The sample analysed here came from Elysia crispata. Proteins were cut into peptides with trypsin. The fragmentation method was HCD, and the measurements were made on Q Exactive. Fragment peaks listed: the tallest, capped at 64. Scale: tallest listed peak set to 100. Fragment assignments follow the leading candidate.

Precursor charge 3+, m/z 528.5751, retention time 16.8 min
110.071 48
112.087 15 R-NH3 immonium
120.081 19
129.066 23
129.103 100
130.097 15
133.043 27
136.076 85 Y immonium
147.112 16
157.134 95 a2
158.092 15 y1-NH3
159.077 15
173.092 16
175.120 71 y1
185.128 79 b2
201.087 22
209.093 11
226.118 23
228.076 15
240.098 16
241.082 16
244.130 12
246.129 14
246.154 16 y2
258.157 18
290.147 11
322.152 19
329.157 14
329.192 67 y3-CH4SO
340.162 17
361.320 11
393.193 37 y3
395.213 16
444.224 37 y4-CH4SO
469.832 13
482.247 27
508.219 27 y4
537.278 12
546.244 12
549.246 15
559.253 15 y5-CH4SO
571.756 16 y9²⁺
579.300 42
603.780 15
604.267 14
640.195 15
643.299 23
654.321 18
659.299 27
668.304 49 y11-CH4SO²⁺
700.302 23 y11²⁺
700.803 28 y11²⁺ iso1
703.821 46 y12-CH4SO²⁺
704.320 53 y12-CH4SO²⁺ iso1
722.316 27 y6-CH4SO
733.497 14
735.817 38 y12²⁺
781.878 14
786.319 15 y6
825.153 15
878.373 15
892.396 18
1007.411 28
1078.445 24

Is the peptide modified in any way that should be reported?
Yes, namely oxidation on M11.

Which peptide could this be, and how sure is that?
  LAEQAERYDDM[Oxidation]AR (confidence 99%)

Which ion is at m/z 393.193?
The ion observed at m/z 393.193 is y3. It represents the last 3 residues (MAR), charge 1+.

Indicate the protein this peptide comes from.
14-3-3 domain-containing protein (RRG08_023379, A0AAE1BD22), residues 34 to 46.